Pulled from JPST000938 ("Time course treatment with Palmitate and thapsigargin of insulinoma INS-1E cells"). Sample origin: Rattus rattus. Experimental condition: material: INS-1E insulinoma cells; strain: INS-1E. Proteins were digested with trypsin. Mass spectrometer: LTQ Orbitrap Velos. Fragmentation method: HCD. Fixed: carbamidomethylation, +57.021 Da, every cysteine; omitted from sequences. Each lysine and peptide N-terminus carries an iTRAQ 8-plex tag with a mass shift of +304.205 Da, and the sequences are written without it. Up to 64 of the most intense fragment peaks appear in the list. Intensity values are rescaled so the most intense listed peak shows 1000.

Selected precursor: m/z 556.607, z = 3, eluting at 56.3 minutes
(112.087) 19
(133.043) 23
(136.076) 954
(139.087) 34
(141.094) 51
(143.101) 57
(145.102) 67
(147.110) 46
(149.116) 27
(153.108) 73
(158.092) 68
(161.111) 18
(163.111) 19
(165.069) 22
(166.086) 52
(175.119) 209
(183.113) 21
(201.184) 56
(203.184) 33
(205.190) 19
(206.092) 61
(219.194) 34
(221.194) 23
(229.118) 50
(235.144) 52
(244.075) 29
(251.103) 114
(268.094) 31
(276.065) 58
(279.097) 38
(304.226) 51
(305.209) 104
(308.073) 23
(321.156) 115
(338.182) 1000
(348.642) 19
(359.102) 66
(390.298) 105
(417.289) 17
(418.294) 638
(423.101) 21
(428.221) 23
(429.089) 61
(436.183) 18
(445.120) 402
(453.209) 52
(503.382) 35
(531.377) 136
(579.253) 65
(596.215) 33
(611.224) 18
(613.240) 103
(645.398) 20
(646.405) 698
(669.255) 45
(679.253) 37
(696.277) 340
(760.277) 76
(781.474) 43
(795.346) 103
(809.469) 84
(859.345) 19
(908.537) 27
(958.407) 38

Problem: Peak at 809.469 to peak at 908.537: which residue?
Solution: The peaks are 99.068 apart, matching valine (V) with residue mass 99.068.

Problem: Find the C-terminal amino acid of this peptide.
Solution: Arginine [R].

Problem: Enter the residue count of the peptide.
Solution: It has 10 residues.

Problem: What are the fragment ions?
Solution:
112.087  imm(R-NH3)
133.043  imm(C(cam))
136.076  imm(Y)
158.092  y1-NH3
175.119  y1
229.118  internal LD
251.103  internal DY-CO
276.065  internal CD
279.097  internal DY
305.209  cleaved tag
308.073  internal M[Oxidation]C
321.156  y2-NH3
338.182  y2
390.298  a1
418.294  b1
423.101  internal M[Oxidation]CD
436.183  y3-NH3
453.209  y3
503.382  a2
531.377  b2
596.215  y4-NH3
613.240  y4
646.405  b3
696.277  y5-CH4SO
760.277  y5
781.474  a4
795.346  y6-CH4SO
809.469  b4
859.345  y6
908.537  b5
958.407  y7-CH4SO

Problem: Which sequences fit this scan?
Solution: LLDYVM[Oxidation]CDYR
Confidence: firm